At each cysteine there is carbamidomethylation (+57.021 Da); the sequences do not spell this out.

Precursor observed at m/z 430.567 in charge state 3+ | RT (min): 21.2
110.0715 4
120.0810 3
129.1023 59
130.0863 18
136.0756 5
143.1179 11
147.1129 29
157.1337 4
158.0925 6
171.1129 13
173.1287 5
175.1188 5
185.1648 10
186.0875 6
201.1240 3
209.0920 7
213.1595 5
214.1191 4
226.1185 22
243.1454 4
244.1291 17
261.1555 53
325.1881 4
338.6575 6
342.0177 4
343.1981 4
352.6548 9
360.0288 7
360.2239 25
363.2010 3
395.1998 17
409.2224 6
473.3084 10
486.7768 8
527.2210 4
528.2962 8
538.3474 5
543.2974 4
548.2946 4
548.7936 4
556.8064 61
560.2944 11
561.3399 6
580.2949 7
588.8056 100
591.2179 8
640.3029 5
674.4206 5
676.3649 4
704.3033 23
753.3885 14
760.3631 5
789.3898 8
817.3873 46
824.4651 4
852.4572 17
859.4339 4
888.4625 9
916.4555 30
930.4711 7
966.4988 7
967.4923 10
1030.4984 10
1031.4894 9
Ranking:
1) LGM[Oxidation]DRDIIVNK: 99%
Theoretical neutral mass: 1288.6809 Da; Explained intensity: 68%; Bond coverage: 8 of 10; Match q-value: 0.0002; Order not fixed by the main ion series: D4-D6
Fragment ions:
mz,ion
129.10,y1-H2O
130.09,y1-NH3
143.12,a2
147.11,y1
171.11,b2
185.16,internal-IV-CO
213.16,internal-IV
214.12,internal-VN
243.15,y2-H2O
244.13,y2-NH3
261.16,y2
343.20,y3-NH3
352.65,b6^2
360.22,y3
473.31,y4
486.78,y8^2
528.30,y9-CH4SO^2
556.81,y10-CH4SO^2
560.29,y9^2
580.29,y10-NH3^2
588.81,y10^2
640.30,b6-CH4SO
704.30,b6
753.39,b7-CH4SO
789.39,a7
817.39,b7
930.47,b8

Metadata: Cleavage enzyme: trypsin. The mass spectrometer used was Orbitrap Exploris 480, with HCD as the fragmentation method.